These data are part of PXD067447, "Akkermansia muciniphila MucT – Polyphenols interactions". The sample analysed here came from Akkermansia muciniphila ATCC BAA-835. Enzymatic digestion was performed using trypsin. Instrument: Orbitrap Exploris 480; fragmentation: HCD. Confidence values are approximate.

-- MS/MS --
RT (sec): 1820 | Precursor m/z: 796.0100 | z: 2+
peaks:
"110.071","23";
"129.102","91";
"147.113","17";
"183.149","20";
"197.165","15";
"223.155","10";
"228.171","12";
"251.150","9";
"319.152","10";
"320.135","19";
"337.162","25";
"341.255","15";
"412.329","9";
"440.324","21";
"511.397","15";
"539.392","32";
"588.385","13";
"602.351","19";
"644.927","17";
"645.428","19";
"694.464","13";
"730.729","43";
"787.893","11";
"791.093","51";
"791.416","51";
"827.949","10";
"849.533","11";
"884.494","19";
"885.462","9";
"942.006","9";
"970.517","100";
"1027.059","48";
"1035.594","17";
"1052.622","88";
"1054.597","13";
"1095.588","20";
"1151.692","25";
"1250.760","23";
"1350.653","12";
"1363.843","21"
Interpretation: KVIVVPGRLVNIVAN
Estimated confidence: 99%
Not ruled out: none in contention
Modifications: none
Formula: C73H131N21O18
Monoisotopic mass: 1589.9981 Da
Precursor mass error: +4.6 ppm
Backbone bonds with an ion: 7 of 14
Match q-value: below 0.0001
Species: Akkermansia muciniphila
Measured neutral mass: 1590.005 Da
Labelled peaks: b2 = 228.171, b3 = 341.255, a4 = 412.329, b4 = 440.324, a5 = 511.397, b5 = 539.392, b11²⁺ = 588.385, b12²⁺ = 644.927, b12²⁺ M+1 = 645.428, b13²⁺ = 694.464, y10-NH3 = 1035.594, y10 = 1052.622, y11 = 1151.692, y12 = 1250.760, y13 = 1363.843